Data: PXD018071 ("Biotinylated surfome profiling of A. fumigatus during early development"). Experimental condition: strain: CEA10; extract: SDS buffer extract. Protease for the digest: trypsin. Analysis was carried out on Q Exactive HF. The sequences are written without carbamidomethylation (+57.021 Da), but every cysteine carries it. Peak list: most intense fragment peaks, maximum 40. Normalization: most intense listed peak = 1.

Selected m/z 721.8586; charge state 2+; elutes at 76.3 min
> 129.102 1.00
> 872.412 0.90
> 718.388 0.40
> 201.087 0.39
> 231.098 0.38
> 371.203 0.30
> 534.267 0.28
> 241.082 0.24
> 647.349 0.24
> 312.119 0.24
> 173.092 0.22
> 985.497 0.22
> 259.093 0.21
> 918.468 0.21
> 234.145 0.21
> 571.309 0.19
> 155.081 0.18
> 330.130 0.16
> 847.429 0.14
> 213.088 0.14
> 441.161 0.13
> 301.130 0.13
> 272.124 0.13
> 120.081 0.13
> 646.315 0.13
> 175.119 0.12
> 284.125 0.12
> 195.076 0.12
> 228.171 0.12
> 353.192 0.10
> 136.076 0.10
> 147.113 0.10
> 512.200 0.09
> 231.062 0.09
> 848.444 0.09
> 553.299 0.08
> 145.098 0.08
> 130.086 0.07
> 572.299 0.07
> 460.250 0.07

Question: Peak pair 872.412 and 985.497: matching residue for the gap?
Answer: The interval measures 113.085 and matches leucine or isoleucine (L/I), residue mass 113.084.

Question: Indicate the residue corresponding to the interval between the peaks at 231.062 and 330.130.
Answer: The match is valine (V): gap 99.068, residue mass 99.068.

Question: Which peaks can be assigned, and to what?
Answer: 175.119 y1 | 460.250 y4 | 646.315 y6 | 872.412 y8 | 985.497 y9 | 231.062 b2 | 330.130 b3 | 571.309 b5 | 312.119 b3-18 | 553.299 b5-18 | 284.125 internal PEG

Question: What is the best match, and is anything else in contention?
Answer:
1. DDVKLPEGEVGER | 0.99

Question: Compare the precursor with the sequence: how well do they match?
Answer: The theoretical m/z is 721.8597, which gives an error of -1.6 ppm.

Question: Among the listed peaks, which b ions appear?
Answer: b2, b3 and b5.

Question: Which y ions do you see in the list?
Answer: y1, y4, y6, y8 and y9.

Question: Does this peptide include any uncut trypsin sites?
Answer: Yes, 1: after K4.